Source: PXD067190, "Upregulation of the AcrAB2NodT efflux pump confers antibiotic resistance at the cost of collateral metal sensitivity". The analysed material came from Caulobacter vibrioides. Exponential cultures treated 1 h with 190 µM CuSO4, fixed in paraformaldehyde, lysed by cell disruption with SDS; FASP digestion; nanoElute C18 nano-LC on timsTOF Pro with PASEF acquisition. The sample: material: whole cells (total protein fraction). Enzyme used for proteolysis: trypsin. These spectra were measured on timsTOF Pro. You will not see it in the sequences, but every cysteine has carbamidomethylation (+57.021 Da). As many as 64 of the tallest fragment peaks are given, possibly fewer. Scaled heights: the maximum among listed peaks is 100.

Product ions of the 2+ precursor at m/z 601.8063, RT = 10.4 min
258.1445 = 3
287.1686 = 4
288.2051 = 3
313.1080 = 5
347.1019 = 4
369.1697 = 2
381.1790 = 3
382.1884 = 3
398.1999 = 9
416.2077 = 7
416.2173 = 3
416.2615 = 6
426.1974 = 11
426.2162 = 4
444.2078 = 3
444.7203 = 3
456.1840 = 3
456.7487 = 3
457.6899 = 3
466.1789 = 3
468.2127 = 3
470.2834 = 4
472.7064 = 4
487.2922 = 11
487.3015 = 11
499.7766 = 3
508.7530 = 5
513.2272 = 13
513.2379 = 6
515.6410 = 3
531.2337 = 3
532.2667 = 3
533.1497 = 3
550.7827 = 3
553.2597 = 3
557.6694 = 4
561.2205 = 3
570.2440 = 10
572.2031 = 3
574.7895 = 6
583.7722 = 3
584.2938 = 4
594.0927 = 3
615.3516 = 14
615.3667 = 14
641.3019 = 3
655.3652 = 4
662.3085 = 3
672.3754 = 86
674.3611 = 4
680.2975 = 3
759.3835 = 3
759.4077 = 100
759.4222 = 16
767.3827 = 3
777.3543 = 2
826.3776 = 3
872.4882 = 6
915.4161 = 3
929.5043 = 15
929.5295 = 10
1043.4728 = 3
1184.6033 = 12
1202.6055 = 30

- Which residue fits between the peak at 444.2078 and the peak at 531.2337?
  gap=87.0259; residue=serine (S); residue mass=87.0320

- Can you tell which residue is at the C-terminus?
  R (arginine).

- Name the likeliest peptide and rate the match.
  EGSGLSGQAGAIR
Confidence: 0.99

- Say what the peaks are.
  {"internal SGL": 258.1445, "y2": 288.2051, "b4-H2O": 313.1080, "y4": 416.2615, "b5-H2O": 426.1974, "b5": 444.2078, "y10-NH3++": 456.7487, "y5": 487.3015, "y11-H2O++": 499.7766, "b6-H2O": 513.2272, "b6": 531.2337, "b7-H2O": 570.2440, "y6": 615.3516, "y7-NH3": 655.3652, "y7": 672.3754, "y8": 759.4077, "b10-H2O": 826.3776, "y9": 872.4882, "b11": 915.4161, "y10": 929.5043, "precursor": 1202.6055}

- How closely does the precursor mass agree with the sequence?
  Theoretical m/z = 601.8098, thus error = -5.9 ppm.

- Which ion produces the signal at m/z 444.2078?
  You are looking at b5 at m/z 444.2078, which corresponds to the first 5 residues (EGSGL), charge 1+.

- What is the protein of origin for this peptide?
  Small ribosomal subunit protein uS9 (rpsI, Q9A8H6), residues 95 to 107.

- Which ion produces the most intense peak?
  Ion y8 is the peak at m/z 759.4077: the last 8 residues (SGQAGAIR), charge 1+.